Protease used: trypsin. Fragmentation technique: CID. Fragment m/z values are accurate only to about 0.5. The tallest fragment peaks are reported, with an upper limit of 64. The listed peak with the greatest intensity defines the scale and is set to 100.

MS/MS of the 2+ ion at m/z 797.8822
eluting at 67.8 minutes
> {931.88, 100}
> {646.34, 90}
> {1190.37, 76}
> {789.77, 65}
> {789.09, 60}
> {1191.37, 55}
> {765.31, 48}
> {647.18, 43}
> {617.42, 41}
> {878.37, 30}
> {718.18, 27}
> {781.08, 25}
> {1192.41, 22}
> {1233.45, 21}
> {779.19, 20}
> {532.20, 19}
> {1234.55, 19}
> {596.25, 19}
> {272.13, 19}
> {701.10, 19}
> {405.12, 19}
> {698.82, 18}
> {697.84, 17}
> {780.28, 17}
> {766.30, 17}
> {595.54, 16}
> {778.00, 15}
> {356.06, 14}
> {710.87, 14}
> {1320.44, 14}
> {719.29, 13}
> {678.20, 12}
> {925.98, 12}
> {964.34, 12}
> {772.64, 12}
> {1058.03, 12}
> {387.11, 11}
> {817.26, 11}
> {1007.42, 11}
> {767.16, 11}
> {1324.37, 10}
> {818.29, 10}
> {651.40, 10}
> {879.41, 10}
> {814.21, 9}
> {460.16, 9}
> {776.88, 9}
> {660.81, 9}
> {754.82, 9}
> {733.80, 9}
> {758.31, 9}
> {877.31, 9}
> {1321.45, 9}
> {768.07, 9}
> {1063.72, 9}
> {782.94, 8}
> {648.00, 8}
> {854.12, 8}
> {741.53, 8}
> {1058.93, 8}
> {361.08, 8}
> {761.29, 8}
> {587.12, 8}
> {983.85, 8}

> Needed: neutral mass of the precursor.
By the relation M = (m/z − 1.00728) × 2, M is 1593.750 Da.

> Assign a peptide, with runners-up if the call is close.
VGFTPEFVADMEPR - 0.99

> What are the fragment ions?
mz,ion
272.13,y2
532.20,y4
718.18,y6
817.26,y7
964.34,y8
1190.37,y10
646.34,y11(2+)
405.12,b4
877.31,b8
387.11,b4-H2O
789.09,precursor-H2O(2+)
789.77,precursor-NH3(2+)
719.29,y6 iso1
1191.37,y10 iso1

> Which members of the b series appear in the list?
b4 and b8.